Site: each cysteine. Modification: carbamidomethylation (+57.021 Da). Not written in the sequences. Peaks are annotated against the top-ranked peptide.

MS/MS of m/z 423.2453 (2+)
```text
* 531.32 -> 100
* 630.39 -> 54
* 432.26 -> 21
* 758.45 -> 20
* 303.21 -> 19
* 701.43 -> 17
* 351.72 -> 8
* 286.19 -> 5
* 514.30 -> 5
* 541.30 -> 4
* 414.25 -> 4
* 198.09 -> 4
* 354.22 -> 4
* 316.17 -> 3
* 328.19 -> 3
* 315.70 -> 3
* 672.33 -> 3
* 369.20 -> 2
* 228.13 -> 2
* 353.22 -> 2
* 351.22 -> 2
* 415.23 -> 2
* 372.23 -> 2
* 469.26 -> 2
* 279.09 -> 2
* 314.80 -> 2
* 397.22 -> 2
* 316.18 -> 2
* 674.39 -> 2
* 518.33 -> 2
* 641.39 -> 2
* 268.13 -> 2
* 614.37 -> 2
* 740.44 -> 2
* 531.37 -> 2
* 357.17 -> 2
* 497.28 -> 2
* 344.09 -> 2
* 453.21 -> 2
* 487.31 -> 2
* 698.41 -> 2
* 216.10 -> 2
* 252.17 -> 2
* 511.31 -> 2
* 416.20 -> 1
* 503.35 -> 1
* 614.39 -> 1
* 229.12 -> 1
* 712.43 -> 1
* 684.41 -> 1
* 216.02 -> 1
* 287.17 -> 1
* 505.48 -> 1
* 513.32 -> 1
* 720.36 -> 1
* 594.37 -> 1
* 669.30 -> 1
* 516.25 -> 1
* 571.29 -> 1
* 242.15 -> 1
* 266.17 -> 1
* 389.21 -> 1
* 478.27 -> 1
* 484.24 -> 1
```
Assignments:
  198.09 b3-H2O
  228.13 internal GAV
  229.12 internal VE
  266.17 y4++
  286.19 y2-NH3
  303.21 y2
  315.70 y5++
  328.19 internal VVE
  351.22 y6++
  415.23 y3-NH3
  432.26 y3
  514.30 y4-NH3
  531.32 y4
  630.39 y5
  684.41 y6-NH3
  701.43 y6
  740.44 y7-H2O
  758.45 y7
Likeliest peptide: SGAVVEKR, 99%
Chemical formula: C35H64N12O12 | Monoisotopic mass: 844.4767 Da | Precursor error: -0.7 ppm | Bond coverage: 6 of 7 | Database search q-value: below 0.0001 | Protein: Leucine--tRNA ligase (leuS, B8GW27) | Species: Caulobacter vibrioides | Stretches of unproven order: K7-R8

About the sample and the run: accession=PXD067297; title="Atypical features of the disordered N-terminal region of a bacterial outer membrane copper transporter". Material from Caulobacter vibrioides NA1000 was analysed. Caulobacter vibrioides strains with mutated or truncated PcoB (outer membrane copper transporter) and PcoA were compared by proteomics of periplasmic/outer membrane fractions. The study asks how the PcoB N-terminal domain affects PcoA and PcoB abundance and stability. Sample details: strain: NA1000; medium: PYE. Enzyme used for proteolysis: trypsin. Data were collected on timsTOF Pro.